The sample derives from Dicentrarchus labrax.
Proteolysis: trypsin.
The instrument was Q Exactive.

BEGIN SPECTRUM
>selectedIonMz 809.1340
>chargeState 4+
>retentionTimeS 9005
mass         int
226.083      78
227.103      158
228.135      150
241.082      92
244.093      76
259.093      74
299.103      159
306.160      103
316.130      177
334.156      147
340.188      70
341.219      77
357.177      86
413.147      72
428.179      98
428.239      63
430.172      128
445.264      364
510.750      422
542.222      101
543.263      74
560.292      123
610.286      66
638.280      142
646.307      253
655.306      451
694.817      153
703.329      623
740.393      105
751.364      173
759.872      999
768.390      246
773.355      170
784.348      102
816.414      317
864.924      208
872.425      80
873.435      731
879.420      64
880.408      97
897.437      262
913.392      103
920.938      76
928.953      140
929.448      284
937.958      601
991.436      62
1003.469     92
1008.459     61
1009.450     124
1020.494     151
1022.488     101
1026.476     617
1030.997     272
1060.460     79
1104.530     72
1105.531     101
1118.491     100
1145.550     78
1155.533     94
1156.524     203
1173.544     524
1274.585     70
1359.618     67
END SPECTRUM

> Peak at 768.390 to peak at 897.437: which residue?
The gap amounts to 129.047; the matching residue is glutamate (E) at residue mass 129.043.

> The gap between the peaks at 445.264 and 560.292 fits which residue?
Observed difference: 115.028. Matching residue: aspartate (D). Residue mass: 115.027.

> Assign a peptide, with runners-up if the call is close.
LPESNNLEEFWENLLNGVDMVTEDNRR
Confidence: 0.90
Competing matches: PLESNNLEEFWENLLNGVDMVTEDNRR (prob. 0.10)

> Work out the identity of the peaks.
226.083: int. EN-18, 227.103: int. PE, 228.135: int. NL, 241.082: int. EE-18, 244.093: int. EN, 259.093: int. EE, 306.160: int. FW-28, 316.130: int. WE, 334.156: int. FW, 340.188: b3, 341.219: int. NLL, 357.177: int. NLE, 428.179: int. PESN, 428.239: y3-17, 430.172: int. WEN, 445.264: y3, 510.750: y8^2+, 542.222: int. PESNN, 543.263: y4-17, 560.292: y4, 638.280: b6-17, 646.307: y11^2+, 655.306: b6, 694.817: y12-17^2+, 703.329: y12^2+, 740.393: a7, 751.364: b7-17, 759.872: y13^2+, 768.390: b7, 773.355: y6-17, 816.414: y14^2+, 864.924: y15-17^2+, 872.425: y7-17, 873.435: y15^2+, 879.420: b8-18, 880.408: b8-17, 897.437: b8, 928.953: y16-18^2+, 929.448: y16-17^2+, 937.958: y16^2+, 1003.469: y8-17, 1008.459: y25^3+, 1009.450: b9-17, 1020.494: y8, 1022.488: y17-17^2+, 1026.476: b9, 1030.997: y17^2+, 1104.530: y18^2+, 1118.491: y9-17, 1145.550: a10, 1155.533: b10-18, 1156.524: b10-17, 1173.544: b10, 1274.585: y11-17, 1359.618: b11